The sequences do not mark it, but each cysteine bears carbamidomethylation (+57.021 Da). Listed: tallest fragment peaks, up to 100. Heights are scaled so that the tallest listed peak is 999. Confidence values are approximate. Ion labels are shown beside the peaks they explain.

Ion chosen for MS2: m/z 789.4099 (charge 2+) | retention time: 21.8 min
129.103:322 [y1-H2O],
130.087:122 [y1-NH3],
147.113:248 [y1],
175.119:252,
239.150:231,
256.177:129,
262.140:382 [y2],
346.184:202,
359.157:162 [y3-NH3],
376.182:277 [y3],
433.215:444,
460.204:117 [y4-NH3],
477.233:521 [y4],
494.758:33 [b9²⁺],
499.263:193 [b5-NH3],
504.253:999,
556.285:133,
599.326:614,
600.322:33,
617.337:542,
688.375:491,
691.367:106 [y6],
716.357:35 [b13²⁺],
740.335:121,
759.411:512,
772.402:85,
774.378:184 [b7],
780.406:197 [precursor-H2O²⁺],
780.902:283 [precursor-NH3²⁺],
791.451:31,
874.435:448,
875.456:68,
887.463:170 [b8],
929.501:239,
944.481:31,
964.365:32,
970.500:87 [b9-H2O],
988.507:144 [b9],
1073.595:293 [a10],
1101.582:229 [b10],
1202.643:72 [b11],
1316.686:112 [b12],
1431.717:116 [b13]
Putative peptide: SSGKREEITITNDK
How sure: 99%
Modified residues: none; Formula: C64H112N20O26; Mass error: -0.3 ppm; Intensity explained: 44%; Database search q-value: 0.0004; From protein: Glucose-regulated protein 78 (LMXM_28_1200, E9AZT9); Neutral mass: 1576.805 Da

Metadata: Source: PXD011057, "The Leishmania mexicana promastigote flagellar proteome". The sample was obtained from Leishmania mexicana MHOM/GT/2001/U1103. Experimental condition: run type: fraction series; time: promastigote stage; material: deflagellated cell bodies; extract: detergent-soluble (1% octylglucoside supernatant); fraction: gel slice 3. The peptides result from digestion with trypsin. The data come from Q Exactive.